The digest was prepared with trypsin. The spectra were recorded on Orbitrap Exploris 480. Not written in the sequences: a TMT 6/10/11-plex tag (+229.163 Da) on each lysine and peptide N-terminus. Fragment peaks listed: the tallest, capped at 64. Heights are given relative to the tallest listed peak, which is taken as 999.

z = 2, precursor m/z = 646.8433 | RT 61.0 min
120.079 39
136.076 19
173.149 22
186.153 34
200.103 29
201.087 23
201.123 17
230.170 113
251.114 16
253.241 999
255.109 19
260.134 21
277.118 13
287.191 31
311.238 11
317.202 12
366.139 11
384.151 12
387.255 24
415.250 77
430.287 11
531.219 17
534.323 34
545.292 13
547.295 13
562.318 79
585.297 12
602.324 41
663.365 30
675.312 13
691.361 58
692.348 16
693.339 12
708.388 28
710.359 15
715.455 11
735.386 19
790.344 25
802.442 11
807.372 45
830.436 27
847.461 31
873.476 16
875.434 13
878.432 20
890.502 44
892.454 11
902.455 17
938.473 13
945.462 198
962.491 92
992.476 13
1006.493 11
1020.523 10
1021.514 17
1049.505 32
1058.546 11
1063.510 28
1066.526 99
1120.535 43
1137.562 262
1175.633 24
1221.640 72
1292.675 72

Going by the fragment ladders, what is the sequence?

The precursor has m/z 646.8433 and charge 2+, which gives a neutral mass of 1291.672 Da.

y ladder as read from the C-terminus, with water plus a proton (19.018) as the base:
y(n) 602.324: +583.306 = residues not identified by this step
y(n) 878.432: +276.108 = possibly E + F
y(n) 1006.493: +128.061 = Q
From the last y ion to the whole peptide (MH+): 286.19 = G with the terminal +229.16

b ladder as read from the N-terminus, with a proton (1.007) as the base:
b1 287.191: +286.184 = G with the terminal +229.16
b2 415.250: +128.059 = Q
b3 562.318: +147.068 = F
b4 691.361: +129.043 = E
b5 847.461: +156.100 = R
b6 962.491: +115.030 = D
From the last b ion to the whole peptide (MH+ - H2O): 312.18 = residues not identified by this step

Partial sequence: GQFERD(312.18 Da).

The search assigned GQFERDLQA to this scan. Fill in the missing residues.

Gap 312.18 -> LQA (312.180)
Whole peptide: calculated 1291.672 Da, measured 1291.672.

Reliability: 99%
Labelled peaks: {"120.079": "immonium F", "200.103": "y2-H2O", "201.087": "y2-NH3", "230.170": "intact tag", "287.191": "b1", "387.255": "a2", "415.250": "b2", "534.323": "a3", "545.292": "b3-NH3", "562.318": "b3", "585.297": "y5-NH3", "602.324": "y5", "663.365": "a4", "691.361": "b4", "830.436": "b5-NH3", "847.461": "b5", "878.432": "y7", "945.462": "b6-NH3", "962.491": "b6", "1006.493": "y8", "1058.546": "b7-NH3", "1292.675": "precursor"}